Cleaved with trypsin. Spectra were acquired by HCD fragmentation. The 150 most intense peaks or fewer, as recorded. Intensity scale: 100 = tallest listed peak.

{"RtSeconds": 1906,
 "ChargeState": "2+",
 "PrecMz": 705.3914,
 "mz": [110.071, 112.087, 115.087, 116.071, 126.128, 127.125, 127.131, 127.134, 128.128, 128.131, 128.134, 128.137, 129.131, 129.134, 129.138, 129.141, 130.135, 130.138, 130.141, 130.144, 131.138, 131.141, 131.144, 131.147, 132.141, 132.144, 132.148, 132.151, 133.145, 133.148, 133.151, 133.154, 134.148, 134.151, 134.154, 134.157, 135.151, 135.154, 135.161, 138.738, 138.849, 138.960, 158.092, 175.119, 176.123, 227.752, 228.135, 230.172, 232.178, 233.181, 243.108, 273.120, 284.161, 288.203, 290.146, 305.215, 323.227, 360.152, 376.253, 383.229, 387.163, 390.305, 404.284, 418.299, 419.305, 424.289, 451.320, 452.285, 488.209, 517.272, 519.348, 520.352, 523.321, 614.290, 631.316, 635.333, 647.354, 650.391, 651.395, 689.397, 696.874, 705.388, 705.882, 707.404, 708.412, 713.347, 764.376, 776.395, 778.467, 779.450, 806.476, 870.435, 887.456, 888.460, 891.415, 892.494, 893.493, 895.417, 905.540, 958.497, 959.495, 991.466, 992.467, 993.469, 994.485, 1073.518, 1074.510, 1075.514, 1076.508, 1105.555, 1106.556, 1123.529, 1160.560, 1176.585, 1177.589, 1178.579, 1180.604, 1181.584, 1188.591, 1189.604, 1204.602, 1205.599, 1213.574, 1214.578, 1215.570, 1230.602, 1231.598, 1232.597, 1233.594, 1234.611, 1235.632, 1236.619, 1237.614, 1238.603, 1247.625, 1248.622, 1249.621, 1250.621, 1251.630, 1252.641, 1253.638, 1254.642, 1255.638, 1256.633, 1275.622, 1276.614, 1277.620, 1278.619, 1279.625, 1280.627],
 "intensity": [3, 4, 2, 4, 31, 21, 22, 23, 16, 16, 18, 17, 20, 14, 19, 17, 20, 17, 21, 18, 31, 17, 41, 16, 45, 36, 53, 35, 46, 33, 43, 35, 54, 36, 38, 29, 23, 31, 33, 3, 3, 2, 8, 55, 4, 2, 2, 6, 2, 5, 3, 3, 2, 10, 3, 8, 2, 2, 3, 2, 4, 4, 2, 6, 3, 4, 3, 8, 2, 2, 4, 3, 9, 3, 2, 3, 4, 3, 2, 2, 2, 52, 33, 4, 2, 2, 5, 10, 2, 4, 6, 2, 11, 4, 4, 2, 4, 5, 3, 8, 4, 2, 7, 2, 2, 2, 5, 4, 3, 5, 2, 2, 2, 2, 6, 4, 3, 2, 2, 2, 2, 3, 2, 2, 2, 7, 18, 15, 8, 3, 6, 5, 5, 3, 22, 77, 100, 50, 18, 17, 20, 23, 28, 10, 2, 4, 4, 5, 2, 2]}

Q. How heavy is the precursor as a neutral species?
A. Multiplying (m/z − 1.00728) by 2 gives a neutral mass of 1408.768 Da.

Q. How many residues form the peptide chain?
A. Number of residues: 10.

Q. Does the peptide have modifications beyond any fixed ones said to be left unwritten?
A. Yes, it is modified: a TMTpro tag on the N-terminus.

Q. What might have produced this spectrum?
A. [TMTpro]-FAPSVVQSDR
Confidence: 99%

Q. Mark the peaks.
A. 175.119: y1, 290.146: y2, 887.456: y8, 958.497: y9, 452.285: b1, 523.321: b2, 707.404: b4, 806.476: b5, 905.540: b6, 158.092: y1-NH3, 273.120: y2-NH3, 360.152: y3-NH3, 488.209: y4-NH3, 870.435: y8-NH3, 689.397: b4-H2O, 424.289: a1, 696.874: precursor-NH3²⁺, 705.388: precursor²⁺, 284.161: int. PSV, 383.229: int. PSVV, 112.087: imm R-NH3, 305.215: cleaved tag, 126.128: tag reporter, 127.125: tag reporter, 127.131: tag reporter, 127.134: tag reporter, 128.128: tag reporter, 128.131: tag reporter, 128.134: tag reporter, 128.137: tag reporter, 129.131: tag reporter, 129.134: tag reporter, 129.138: tag reporter, 129.141: tag reporter, 130.135: tag reporter, 130.138: tag reporter, 130.141: tag reporter, 130.144: tag reporter, 131.138: tag reporter, 131.141: tag reporter, 131.144: tag reporter, 131.147: tag reporter, 132.141: tag reporter, 132.144: tag reporter, 132.148: tag reporter, 132.151: tag reporter, 133.145: tag reporter, 133.148: tag reporter, 133.151: tag reporter, 133.154: tag reporter, 134.148: tag reporter, 134.151: tag reporter, 134.154: tag reporter, 134.157: tag reporter, 135.151: tag reporter, 135.154: tag reporter, 135.161: tag reporter, 176.123: y1 iso1, 708.412: b4 iso1, 888.460: y8 iso1, 959.495: y9 iso1